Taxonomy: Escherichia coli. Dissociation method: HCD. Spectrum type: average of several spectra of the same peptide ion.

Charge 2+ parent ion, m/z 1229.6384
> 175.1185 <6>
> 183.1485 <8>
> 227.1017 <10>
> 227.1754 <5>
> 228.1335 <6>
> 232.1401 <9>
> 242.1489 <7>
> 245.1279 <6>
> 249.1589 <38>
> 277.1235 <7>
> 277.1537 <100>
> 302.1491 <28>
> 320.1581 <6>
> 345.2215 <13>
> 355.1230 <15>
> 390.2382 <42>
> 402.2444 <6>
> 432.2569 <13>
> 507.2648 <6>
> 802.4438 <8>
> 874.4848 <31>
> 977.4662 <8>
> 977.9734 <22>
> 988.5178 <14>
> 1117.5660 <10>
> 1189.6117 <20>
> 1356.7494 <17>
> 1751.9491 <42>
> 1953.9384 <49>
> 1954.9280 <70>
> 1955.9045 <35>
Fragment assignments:
175.1185 → y1 +R
232.1401 → y2 +G
345.2215 → y3 +L
432.2569 → y4 +S
874.4848 → y8
988.5178 → y9 +N
277.1537 → b2 +YL
390.2382 → b3 +L
249.1589 → a2
227.1754 → LL internal
Candidate: YLLLPCIGTFVFCNPMTLSLGR
Est. probability: 90%
Not ruled out: -
Mods: none
Formula: C114H180N26O28S3
Calculated monoisotopic mass: 2457.2623 Da
Matched intensity: 41%
From protein: PTS system glucitol/sorbitol-specific EIIC component (srlA, P56579)
Residues the ladder does not order: Y1-L2, L4-C13, P15-L18